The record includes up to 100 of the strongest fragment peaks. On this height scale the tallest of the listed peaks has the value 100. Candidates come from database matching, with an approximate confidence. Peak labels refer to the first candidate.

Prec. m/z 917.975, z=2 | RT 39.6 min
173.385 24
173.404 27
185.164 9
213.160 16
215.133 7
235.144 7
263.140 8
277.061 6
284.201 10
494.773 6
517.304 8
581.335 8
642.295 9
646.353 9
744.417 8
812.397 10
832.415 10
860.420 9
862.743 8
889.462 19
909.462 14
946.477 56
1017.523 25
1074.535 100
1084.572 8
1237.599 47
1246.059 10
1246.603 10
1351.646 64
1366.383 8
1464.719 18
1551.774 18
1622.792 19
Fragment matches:
| m/z | ion |
|---|---|
| 185.164 | a2 |
| 213.160 | b2 |
| 284.201 | b3 |
| 517.304 | y5 |
| 581.335 | b6-NH3 |
| 646.353 | y6 |
| 832.415 | y7 |
| 889.462 | b9 |
| 909.462 | precursor-NH3^2 |
| 946.477 | y9 |
| 1017.523 | y10 |
| 1074.535 | y11 |
| 1237.599 | y12 |
| 1351.646 | y13 |
| 1464.719 | y14 |
| 1551.774 | y15 |
| 1622.792 | y16 |
Top candidate: VLASLNYGAGGWEAATVR, 0.99
Mods: none
Formula: C82H127N23O25
Calculated monoisotopic mass: 1833.9373 Da
Share of listed intensity explained: 73%
Source protein: Carbon monoxide dehydrogenase large chain (cutL1, A0A0D8FW69)
Residues: 477-494
Species: Ferrimicrobium acidiphilum
Residues the ladder does not order: V1-L2, A14-R18

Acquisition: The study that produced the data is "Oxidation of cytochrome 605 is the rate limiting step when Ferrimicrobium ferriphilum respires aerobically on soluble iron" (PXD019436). Taxon: Ferrimicrobium acidiphilum DSM 19497. Experimental condition: run type: fraction series; strain: DSM 19497; material: cells; fraction: basic reverse phase fraction 02. Digested with trypsin. MS2 spectra: HCD, acquired on Orbitrap Fusion.